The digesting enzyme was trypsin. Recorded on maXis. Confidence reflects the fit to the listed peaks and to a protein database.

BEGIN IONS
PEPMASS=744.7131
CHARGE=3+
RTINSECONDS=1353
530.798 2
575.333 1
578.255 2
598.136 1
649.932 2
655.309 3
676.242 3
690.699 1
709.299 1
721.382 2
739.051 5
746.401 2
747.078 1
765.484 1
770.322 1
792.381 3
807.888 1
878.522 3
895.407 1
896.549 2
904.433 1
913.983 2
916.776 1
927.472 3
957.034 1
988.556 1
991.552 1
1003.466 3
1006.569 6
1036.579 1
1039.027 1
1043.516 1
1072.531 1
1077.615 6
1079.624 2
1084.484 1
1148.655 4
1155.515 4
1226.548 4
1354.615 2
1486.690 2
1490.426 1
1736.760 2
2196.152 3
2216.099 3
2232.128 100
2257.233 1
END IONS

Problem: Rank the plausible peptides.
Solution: ILLRNPGNQAAYEHFETMK (prob. 99%)

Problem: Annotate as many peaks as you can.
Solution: [(530.798, "b10-NH3(2+)"), (578.255, "y9(2+)"), (655.309, "y5"), (739.051, "prec-NH3(3+)"), (792.381, "y6"), (878.522, "b8"), (927.472, "b16(2+)"), (988.556, "b9-H2O"), (1003.466, "y17(2+)"), (1006.569, "b9"), (1043.516, "b18(2+)"), (1077.615, "b10"), (1084.484, "y8"), (1148.655, "b11"), (1155.515, "y9"), (1226.548, "y10"), (1354.615, "y11"), (1736.760, "y15"), (2232.128, "prec")]

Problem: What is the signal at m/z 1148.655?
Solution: Peak at m/z 1148.655, assigned b11: the first 11 residues (ILLRNPGNQAA), charge 1+.

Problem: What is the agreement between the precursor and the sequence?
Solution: Theoretical m/z 744.7125; mass error +0.8 ppm.

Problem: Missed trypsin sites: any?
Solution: 1 found, after R4.

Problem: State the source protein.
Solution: Vinculin (VCL, P18206), residues 681 to 699.